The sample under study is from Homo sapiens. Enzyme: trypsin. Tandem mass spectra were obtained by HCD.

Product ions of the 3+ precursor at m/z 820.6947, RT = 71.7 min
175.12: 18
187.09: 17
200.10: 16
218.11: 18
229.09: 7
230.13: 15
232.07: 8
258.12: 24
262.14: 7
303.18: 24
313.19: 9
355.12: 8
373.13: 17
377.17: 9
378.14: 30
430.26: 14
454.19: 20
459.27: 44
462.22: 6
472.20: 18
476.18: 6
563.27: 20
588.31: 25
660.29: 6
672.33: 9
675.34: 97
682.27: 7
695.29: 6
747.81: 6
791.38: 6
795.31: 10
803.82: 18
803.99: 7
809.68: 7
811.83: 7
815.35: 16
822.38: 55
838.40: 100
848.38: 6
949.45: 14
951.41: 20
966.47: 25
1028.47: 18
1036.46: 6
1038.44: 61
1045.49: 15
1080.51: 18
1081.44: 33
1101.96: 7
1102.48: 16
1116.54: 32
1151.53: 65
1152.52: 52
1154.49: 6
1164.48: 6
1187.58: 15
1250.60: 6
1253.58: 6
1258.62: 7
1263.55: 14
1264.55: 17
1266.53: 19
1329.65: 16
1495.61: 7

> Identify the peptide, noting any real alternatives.
1) AWMDRYEEANNNQYSEGVQR	99%

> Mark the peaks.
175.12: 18 y1
187.09: 17 none
200.10: 16 none
218.11: 18 none
229.09: 7 none
230.13: 15 a2
232.07: 8 none
258.12: 24 b2
262.14: 7 none
303.18: 24 y2
313.19: 9 none
355.12: 8 none
373.13: 17 none
377.17: 9 none
378.14: 30 none
430.26: 14 none
454.19: 20 none
459.27: 44 y4
462.22: 6 none
472.20: 18 none
476.18: 6 none
563.27: 20 none
588.31: 25 y5
660.29: 6 b5
672.33: 9 none
675.34: 97 y6
682.27: 7 b11-NH3++
695.29: 6 none
747.81: 6 b12++
791.38: 6 none
795.31: 10 none
803.82: 18 none
803.99: 7 none
809.68: 7 none
811.83: 7 b13++
815.35: 16 none
822.38: 55 none
838.40: 100 y7
848.38: 6 none
949.45: 14 y8-NH3
951.41: 20 none
966.47: 25 y8
1028.47: 18 none
1036.46: 6 y17++
1038.44: 61 none
1045.49: 15 none
1080.51: 18 y9
1081.44: 33 b8
1101.96: 7 y18++
1102.48: 16 none
1116.54: 32 none
1151.53: 65 none
1152.52: 52 none
1154.49: 6 none
1164.48: 6 none
1187.58: 15 none
1250.60: 6 none
1253.58: 6 none
1258.62: 7 none
1263.55: 14 none
1264.55: 17 none
1266.53: 19 b10
1329.65: 16 none
1495.61: 7 none

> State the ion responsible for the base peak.
The peak at m/z 838.40 comes from y7, that is, the last 7 residues (YSEGVQR), charge 1+.